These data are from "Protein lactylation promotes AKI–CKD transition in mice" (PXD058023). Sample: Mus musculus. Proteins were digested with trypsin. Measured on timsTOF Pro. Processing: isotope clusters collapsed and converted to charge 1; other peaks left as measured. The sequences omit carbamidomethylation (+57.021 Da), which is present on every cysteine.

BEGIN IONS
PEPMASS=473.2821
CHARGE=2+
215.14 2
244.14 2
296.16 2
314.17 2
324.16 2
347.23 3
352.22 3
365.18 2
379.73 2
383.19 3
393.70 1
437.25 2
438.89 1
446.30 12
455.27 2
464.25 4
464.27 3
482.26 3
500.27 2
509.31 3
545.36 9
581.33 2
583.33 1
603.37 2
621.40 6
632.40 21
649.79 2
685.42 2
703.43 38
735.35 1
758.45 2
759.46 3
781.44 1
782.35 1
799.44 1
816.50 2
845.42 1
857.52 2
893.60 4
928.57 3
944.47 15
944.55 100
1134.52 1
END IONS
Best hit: EIASVVK(+72.02)K
P(correct): 75%
Precursor neutral mass: 944.550 Da
Peak annotations: 703.43 (y6), 632.40 (y5), 446.30 (y3), 545.36 (y4), 464.27 (p-H2O²⁺), 482.26 (b5-H2O), 383.19 (b4-H2O), 352.22 (y6²⁺), 347.23 (y2), 816.50 (y7), 581.33 (b6-H2O), 314.17 (b3), 685.42 (y6-H2O), 215.14 (a2), 296.16 (b3-H2O), 500.27 (b5), 799.44 (b7), 781.44 (b7-H2O)